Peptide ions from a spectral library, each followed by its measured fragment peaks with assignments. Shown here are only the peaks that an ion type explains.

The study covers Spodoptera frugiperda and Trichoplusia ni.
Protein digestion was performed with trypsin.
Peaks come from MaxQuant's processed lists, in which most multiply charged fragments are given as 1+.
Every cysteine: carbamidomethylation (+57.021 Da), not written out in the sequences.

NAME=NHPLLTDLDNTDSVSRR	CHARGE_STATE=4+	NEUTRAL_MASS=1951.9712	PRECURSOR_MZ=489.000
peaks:
175.119, 9 (y1)
189.087, 2 (internal-TD-28)
201.124, 15 (internal-DL-28)
211.145, 5 (internal-PL)
217.083, 4 (internal-TD)
229.118, 2 (internal-DL)
230.078, 2 (internal-DN)
235.084, 9 (b2-17)
252.110, 34 (b2)
338.693, 2 (b6^2)
349.162, 5 (b3)
360.195, 3 (y6^2)
434.251, 2 (a4)
445.217, 3 (b4-17)
458.738, 3 (y8-18^2)
462.247, 48 (b4)
540.306, 6 (internal-PLLTD)
547.339, 3 (a5)
572.794, 2 (y10-18^2)
575.332, 30 (b5)
604.353, 38 (y5)
630.307, 2 (y11-18^2)
630.794, 2 (y11-17^2)
658.370, 2 (b6-18)
702.357, 6 (y6-17)
710.324, 3 (b13-17^2)
737.865, 2 (y13-17^2)
773.400, 3 (b7-18)
791.405, 19 (b7)
820.429, 11 (y7)
917.451, 13 (y8-17)
934.472, 71 (y8)
1032.480, 15 (y9-17)
1049.498, 100 (y9)
1145.563, 4 (y10-17)
1162.582, 66 (y10)
1277.609, 63 (y11)
1360.644, 12 (y12-18)
1378.661, 38 (y12)
Match confidence: near certain, 99%